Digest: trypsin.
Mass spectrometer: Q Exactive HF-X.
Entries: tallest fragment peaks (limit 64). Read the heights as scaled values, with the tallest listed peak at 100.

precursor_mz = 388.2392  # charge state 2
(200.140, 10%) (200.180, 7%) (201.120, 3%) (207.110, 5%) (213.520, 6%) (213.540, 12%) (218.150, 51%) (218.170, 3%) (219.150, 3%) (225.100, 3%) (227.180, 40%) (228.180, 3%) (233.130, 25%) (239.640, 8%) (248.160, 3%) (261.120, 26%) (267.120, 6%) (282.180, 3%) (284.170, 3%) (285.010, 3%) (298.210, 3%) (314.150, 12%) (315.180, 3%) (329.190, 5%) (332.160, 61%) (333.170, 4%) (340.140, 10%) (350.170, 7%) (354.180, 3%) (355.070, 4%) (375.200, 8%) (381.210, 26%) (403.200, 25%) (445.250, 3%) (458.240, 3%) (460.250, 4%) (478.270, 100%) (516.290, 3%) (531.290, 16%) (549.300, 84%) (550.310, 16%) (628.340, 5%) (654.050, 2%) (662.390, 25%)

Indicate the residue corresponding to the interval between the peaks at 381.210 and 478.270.
The observed gap, 97.060, agrees with the residue mass of proline (P), 97.053.

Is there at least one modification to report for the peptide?
No reportable modification.

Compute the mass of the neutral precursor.
The neutral mass is 774.464 Da, from (m/z − 1.00728) × 2.

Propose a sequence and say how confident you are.
LLAPYAK
Confidence in the match: very high
Other contenders: n/a

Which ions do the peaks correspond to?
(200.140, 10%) [y2-18] (200.180, 7%) [?] (201.120, 3%) [y2-17] (207.110, 5%) [?] (213.520, 6%) [?] (213.540, 12%) [?] (218.150, 51%) [y2] (218.170, 3%) [?] (219.150, 3%) [?] (225.100, 3%) [?] (227.180, 40%) [?] (228.180, 3%) [?] (233.130, 25%) [?] (239.640, 8%) [y4^2+] (248.160, 3%) [?] (261.120, 26%) [?] (267.120, 6%) [?] (282.180, 3%) [int. LAP] (284.170, 3%) [?] (285.010, 3%) [?] (298.210, 3%) [b3] (314.150, 12%) [?] (315.180, 3%) [?] (329.190, 5%) [?] (332.160, 61%) [int. APY] (333.170, 4%) [?] (340.140, 10%) [?] (350.170, 7%) [?] (354.180, 3%) [?] (355.070, 4%) [?] (375.200, 8%) [?] (381.210, 26%) [y3] (403.200, 25%) [int. APYA] (445.250, 3%) [?] (458.240, 3%) [?] (460.250, 4%) [?] (478.270, 100%) [y4] (516.290, 3%) [?] (531.290, 16%) [?] (549.300, 84%) [y5] (550.310, 16%) [?] (628.340, 5%) [?] (654.050, 2%) [?] (662.390, 25%) [y6]

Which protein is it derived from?
ATP synthase F(1) complex catalytic subunit beta, mitochondrial (Atp5f1b, P10719), residues 192 to 198 (other genes whose proteins hold it: 1).

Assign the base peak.
Identity of m/z 478.270: y4 - the last 4 residues (PYAK), charge 1+.

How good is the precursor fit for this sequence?
Taking 388.2393 as the calculated m/z, the error equals -0.2 ppm.